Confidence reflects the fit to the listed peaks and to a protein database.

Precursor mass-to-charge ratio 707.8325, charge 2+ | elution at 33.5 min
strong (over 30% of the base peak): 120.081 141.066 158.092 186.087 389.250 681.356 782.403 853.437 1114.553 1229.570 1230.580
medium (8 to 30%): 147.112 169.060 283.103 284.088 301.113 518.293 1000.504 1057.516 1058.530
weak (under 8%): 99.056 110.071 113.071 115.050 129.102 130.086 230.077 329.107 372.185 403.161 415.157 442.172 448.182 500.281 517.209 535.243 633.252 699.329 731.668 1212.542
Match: NADGGFATYEK(+114.04)K
How sure: 99%
Modifications: a diglycine remnant of ubiquitin on K11
Formula: C61H91N17O22
Precursor mass error: -1.4 ppm
Matched intensity: 88%
Cleavages seen: 10 of 11
Organism: Mus musculus
Neutral mass: 1413.650 Da
Interpreted peaks:
* 158.092 = a2
* 186.087 = b2
* 853.437 = y6
* 782.403 = y5
* 389.250 = y2
* 120.081 = immonium F
* 1114.553 = y9
* 1230.580 = y10 iso1
* 681.356 = y4
* 1229.570 = y10
* 518.293 = y3
* 301.113 = b3
* 1000.504 = y7
* 169.060 = b2-NH3
* 147.112 = y1
* 1057.516 = y8
* 284.088 = b3-NH3
* 283.103 = b3-H2O
* 500.281 = y3-H2O
* 130.086 = y1-NH3
* 415.157 = b5
* 1212.542 = y10-NH3
* 372.185 = internal EK(+114.04)
* 230.077 = internal DGG
* 699.329 = p-NH3++
* 633.252 = b7
* 129.102 = y1-H2O
* 115.050 = internal GG

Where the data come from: Species: Mus musculus. Urea lysis, DTT reduction, iodoacetamide alkylation, trypsin digestion, C18 desalting, K-ε-GG antibody enrichment (PTMScan); nanoLC on 30 cm C18 column, Q Exactive Plus data-dependent top 10, positive mode. Sample conditions: material: macrophages; treatment: interleukin-4; extract: K-ε-GG ubiquitin remnant peptide enrichment. Digest: trypsin. The fragments were produced by HCD.